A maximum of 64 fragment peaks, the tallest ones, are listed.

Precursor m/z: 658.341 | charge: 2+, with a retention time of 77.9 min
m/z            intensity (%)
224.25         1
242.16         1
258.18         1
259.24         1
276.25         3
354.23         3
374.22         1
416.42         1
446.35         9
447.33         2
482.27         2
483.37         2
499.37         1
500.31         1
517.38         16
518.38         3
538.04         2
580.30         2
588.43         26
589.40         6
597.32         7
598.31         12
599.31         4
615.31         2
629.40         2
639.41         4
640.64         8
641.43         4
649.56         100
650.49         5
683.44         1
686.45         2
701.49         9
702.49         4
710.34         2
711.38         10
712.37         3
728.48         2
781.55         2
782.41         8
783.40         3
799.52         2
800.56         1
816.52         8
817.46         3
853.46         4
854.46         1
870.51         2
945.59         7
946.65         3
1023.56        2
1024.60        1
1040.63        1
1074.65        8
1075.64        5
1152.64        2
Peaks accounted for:
| m/z | ion |
|---|---|
| 276.25 | y2 |
| 446.35 | y3 |
| 517.38 | y4 |
| 588.43 | y5 |
| 701.49 | y6 |
| 816.52 | y7 |
| 945.59 | y8 |
| 1074.65 | y9 |
| 615.31 | b5 |
| 870.51 | b8 |
| 1040.63 | b9 |
| 354.23 | b3-NH3 |
| 482.27 | b4-H2O |
| 597.32 | b5-H2O |
| 598.31 | b5-NH3 |
| 711.38 | b6-NH3 |
| 782.41 | b7-NH3 |
| 853.46 | b8-NH3 |
| 1023.56 | b9-NH3 |
| 649.56 | p-H2O²⁺ |
| 447.33 | y3 13C |
| 518.38 | y4 13C |
| 589.40 | y5 13C |
| 599.31 | b5-NH3 13C |
| 702.49 | y6 13C |
| 712.37 | b6-NH3 13C |
| 783.40 | b7-NH3 13C |
| 817.46 | y7 13C |
| 854.46 | b8-NH3 13C |
| 946.65 | y8 13C |
| 1024.60 | b9-NH3 13C |
| 1075.64 | y9 13C |
Proposed sequence: QLEEDIAAK[+42.0106]EK [0.90]
Modifications: acetylation on K9
Bond coverage: 8 of 10
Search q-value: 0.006
Protein match: Isoform 6 of Tropomyosin alpha-1 chain (TPM1, P09493-6)
Location: 38-48
Species: Homo sapiens
Observed mass: 1314.667 Da
Order taken from the database: Q1-L2, E10-K11

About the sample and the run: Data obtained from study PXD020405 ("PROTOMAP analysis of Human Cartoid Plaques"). The sample comes from Homo sapiens. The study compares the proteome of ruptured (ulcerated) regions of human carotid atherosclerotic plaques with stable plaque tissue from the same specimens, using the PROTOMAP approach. Proteolysis was carried out with trypsin. For these spectra the fragmentation method was CID. Fragment masses are of low resolution, good to about 0.5 m/z.